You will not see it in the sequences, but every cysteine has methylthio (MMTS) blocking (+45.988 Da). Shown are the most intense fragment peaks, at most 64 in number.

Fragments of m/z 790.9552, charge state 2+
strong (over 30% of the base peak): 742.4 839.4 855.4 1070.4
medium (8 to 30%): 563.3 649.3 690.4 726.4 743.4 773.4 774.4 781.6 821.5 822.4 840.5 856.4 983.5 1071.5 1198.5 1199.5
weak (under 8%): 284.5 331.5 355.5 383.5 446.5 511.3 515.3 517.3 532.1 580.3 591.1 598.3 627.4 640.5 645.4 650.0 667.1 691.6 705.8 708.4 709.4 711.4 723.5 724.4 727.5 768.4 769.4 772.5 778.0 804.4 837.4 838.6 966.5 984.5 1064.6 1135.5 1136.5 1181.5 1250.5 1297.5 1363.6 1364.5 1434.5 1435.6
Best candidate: GLLVQSQLPQADLAK (0.99)
Chemical formula: C70H121N19O22
Theoretical neutral mass: 1579.8934 Da
Intensity explained: 69%
Bond coverage: 12 of 14
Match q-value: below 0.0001
Source protein: Intersectin-1 (BEMITA_LOCUS5913, A0A9P0F323)
Precursor neutral mass: 1579.896 Da
Matched peaks:
511.3	b5
517.3	y5
580.3	b6-H2O
598.3	b6
645.4	y6
649.3	y12²⁺
705.8	y13²⁺
708.4	b7-H2O
724.4	y7-H2O
726.4	b7
727.5	b7 M+1
742.4	y7
743.4	y7 M+1
821.5	b8-H2O
837.4	y8-H2O
839.4	b8
840.5	b8 M+1
855.4	y8
856.4	y8 M+1
966.5	y9-NH3
983.5	y9
984.5	y9 M+1
1064.6	b10
1070.4	y10
1071.5	y10 M+1
1135.5	b11
1181.5	y11-NH3
1198.5	y11
1199.5	y11 M+1
1250.5	b12
1363.6	b13
1364.5	b13 M+1

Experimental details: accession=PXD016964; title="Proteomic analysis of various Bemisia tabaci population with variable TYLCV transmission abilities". Organism(s): Bemisia tabaci. Sample details: material: whole adult insects; medium: cotton seedlings. Proteolysis was carried out with trypsin. Recorded on LTQ Orbitrap Velos. Expect fragment mass errors of up to 0.5 m/z.